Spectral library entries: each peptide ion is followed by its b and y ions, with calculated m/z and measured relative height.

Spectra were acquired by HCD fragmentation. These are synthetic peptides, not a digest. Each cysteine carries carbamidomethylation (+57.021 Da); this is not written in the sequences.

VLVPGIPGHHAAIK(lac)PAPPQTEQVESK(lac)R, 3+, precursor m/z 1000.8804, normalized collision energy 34
175.119 [140] (y(1))
213.160 [661] (b(2))
312.228 [38] (b(3))
462.267 [50] (y(3))
579.386 [40] (b(6))
591.310 [48] (y(4))
637.323 [109] (y(10) 2+)
685.849 [1000] (y(11) 2+)
818.437 [52] (y(6))
1048.527 [125] (y(8))
1211.627 [159] (y(21) 2+)
1273.638 [224] (y(10))
1345.206 [271] (y(24) 2+)
1370.691 [621] (y(11))
1441.728 [53] (y(12))
1462.853 [72] (b(14))
1538.781 [431] (y(13))
1738.897 [64] (y(14))

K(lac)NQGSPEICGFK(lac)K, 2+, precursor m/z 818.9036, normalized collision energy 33
147.113 [284] (y(1))
315.166 [1000] (b(2))
347.229 [350] (y(2))
443.225 [326] (b(3))
494.297 [113] (y(3))
551.319 [491] (y(4))
1194.582 [366] (y(10))

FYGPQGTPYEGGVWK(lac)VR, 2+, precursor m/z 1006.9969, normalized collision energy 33
175.119 [92] (y(1))
274.187 [34] (y(2))
311.139 [20] (b(2))
368.160 [29] (b(3))
474.303 [38] (y(3))
593.272 [13] (b(5))
631.830 [19] (y(10) 2+)
660.383 [67] (y(4))
682.354 [13] (y(11) 2+)
751.341 [14] (b(7))
816.473 [25] (y(6))
823.420 [31] (y(14) 2+)
873.494 [157] (y(7))
1002.537 [85] (y(8))
1165.600 [61] (y(9))
1262.653 [1000] (y(10))
1363.700 [70] (y(11))
1420.722 [216] (y(12))
1548.781 [24] (y(13))
1702.855 [29] (y(15))

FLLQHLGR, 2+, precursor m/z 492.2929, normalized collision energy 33
175.119 [262] (y(1))
232.140 [180] (y(2))
241.645 [127] (y(4) 2+)
261.160 [416] (b(2))
305.675 [58] (y(5) 2+)
345.224 [200] (y(3))
362.217 [179] (y(6) 2+)
374.244 [45] (b(3))
418.759 [155] (y(7) 2+)
482.283 [711] (y(4))
610.342 [640] (y(5))
723.426 [1000] (y(6))
836.510 [120] (y(7))

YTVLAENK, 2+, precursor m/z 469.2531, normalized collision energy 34
147.113 [786] (y(1))
261.156 [1000] (y(2))
265.118 [267] (b(2))
390.198 [200] (y(3))
461.235 [986] (y(4))
574.320 [500] (y(5))
673.388 [532] (y(6))
774.436 [274] (y(7))

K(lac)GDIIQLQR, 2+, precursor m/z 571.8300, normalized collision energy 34
175.119 [664] (y(1))
258.145 [321] (b(2))
303.178 [176] (y(2))
373.172 [1000] (b(3))
416.262 [260] (y(3))
486.256 [206] (b(4))
544.320 [603] (y(4))
657.404 [830] (y(5))
770.488 [367] (y(6))
885.515 [513] (y(7))
942.537 [938] (y(8))

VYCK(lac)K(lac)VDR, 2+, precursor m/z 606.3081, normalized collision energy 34
175.119 [441] (y(1))
263.139 [213] (b(2))
290.146 [264] (y(2))
389.214 [305] (y(3))
395.227 [62] (y(5) 2+)
589.330 [764] (y(4))
789.446 [1000] (y(5))

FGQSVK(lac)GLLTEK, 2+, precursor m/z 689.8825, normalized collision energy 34
147.113 [409] (y(1))
205.097 [314] (b(2))
276.155 [163] (y(2))
333.156 [273] (b(3))
377.203 [524] (y(3))
420.188 [83] (b(4))
490.287 [426] (y(4))
519.256 [35] (b(5))
603.371 [101] (y(5))
660.393 [875] (y(6))
860.509 [1000] (y(7))
959.577 [355] (y(8))
1046.609 [775] (y(9))
1231.689 [137] (y(11))

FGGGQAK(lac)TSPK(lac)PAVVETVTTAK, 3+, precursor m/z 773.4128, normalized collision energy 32
147.113 [164] (y(1))
205.097 [18] (b(2))
218.150 [33] (y(2))
262.119 [55] (b(3))
319.140 [6] (b(4))
319.198 [65] (y(3))
359.680 [60] (b(7) 2+)
375.206 [64] (y(7) 2+)
420.245 [155] (y(4))
447.199 [159] (b(5))
474.274 [62] (y(9) 2+)
518.236 [95] (b(6))
519.314 [33] (y(5))
558.319 [370] (y(11) 2+)
620.361 [177] (y(6))
650.830 [109] (b(12) 2+)
706.903 [125] (y(13) 2+)
718.352 [199] (b(7))
749.404 [270] (y(7))
750.419 [52] (y(14) 2+)
848.472 [582] (y(8))
906.432 [170] (b(9))
947.541 [317] (y(9))
1003.484 [91] (b(10))
1018.578 [73] (y(10))
1115.631 [1000] (y(11))
1203.600 [100] (b(11))
1315.747 [10] (y(12))
1569.827 [32] (b(15))

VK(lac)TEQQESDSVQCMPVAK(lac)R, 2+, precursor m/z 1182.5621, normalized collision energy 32
175.119 [479] (y(1))
300.192 [161] (b(2))
375.235 [140] (y(2))
401.239 [424] (b(3))
446.272 [294] (y(3))
545.341 [48] (y(4))
642.393 [1000] (y(5))
658.341 [124] (b(5))
773.434 [187] (y(6))
915.442 [54] (b(7))
959.930 [41] (b(16) 2+)
1002.474 [20] (b(8))
1133.028 [18] (y(18) 2+)
1247.624 [15] (y(10))

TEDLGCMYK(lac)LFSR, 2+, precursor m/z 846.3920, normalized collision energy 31
175.119 [456] (y(1))
231.098 [394] (b(2))
262.151 [906] (y(2))
346.124 [1000] (b(3))
409.219 [630] (y(3))
443.245 [127] (y(6) 2+)
516.230 [81] (b(5))
522.303 [442] (y(4))
722.420 [347] (y(5))
885.483 [686] (y(6))
1016.523 [385] (y(7))
1233.575 [125] (y(9))

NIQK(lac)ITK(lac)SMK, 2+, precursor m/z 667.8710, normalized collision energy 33
147.113 [340] (y(1))
228.134 [380] (b(2))
278.153 [108] (y(2))
356.193 [252] (b(3))
365.185 [457] (y(3))
490.278 [39] (y(7) 2+)
554.308 [62] (y(8) 2+)
556.309 [159] (b(4))
565.301 [381] (y(4))
666.349 [1000] (y(5))
779.433 [924] (y(6))
979.549 [872] (y(7))
1107.608 [800] (y(8))

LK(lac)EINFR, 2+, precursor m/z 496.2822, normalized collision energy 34
175.119 [121] (y(1))
314.207 [119] (b(2))
322.187 [40] (y(2))
436.230 [116] (y(3))
439.740 [54] (y(6) 2+)
443.250 [54] (b(3))
549.314 [303] (y(4))
678.357 [1000] (y(5))
878.473 [447] (y(6))